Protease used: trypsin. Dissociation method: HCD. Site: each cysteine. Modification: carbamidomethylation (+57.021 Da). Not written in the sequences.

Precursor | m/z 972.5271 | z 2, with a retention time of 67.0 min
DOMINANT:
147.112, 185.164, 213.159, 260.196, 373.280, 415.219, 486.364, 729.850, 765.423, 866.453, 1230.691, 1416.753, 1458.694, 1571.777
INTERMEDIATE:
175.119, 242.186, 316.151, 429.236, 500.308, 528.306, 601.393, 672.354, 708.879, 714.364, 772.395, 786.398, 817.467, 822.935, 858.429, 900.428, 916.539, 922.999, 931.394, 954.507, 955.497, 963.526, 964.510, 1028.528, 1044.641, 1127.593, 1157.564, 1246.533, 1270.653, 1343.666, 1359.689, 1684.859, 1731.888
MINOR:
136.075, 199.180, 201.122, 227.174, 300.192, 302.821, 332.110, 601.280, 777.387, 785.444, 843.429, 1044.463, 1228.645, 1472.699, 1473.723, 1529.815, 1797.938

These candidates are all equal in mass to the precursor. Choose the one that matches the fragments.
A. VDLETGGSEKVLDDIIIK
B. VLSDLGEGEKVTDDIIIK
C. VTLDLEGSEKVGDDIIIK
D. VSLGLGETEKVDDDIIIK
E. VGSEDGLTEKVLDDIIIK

VLSDLGEGEKVTDDIIIK, choice B. b and y ions matched in the spectrum: 14 for A, 31 for B, 16 for C, 16 for D and 14 for E.

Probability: 99%
What each peak is: y1 (147.112) | a2 (185.164) | II-CO internal (199.180) | LS internal (201.122) | b2 (213.159) | II internal (227.174) | y2-H2O (242.186) | y2 (260.196) | b3 (300.192) | LSD internal (316.151) | TDD internal (332.110) | y3 (373.280) | b4 (415.219) | LSDL internal (429.236) | y4 (486.364) | a5 (500.308) | b5 (528.306) | y5 (601.393) | y13²⁺ (708.879) | b7 (714.364) | b14²⁺ (729.850) | y14²⁺ (765.423) | b15-H2O²⁺ (777.387) | b15²⁺ (786.398) | y7 (817.467) | y15²⁺ (822.935) | y16²⁺ (866.453) | b9 (900.428) | y8 (916.539) | y17²⁺ (922.999) | prec-H2O²⁺ (963.526) | b10 (1028.528) | b11 (1127.593) | b12 (1228.645) | y11 (1230.691) | b13 (1343.666) | y13 (1416.753) | b14 (1458.694) | b15 (1571.777) | b16 (1684.859) | y16 (1731.888) | b17 (1797.938)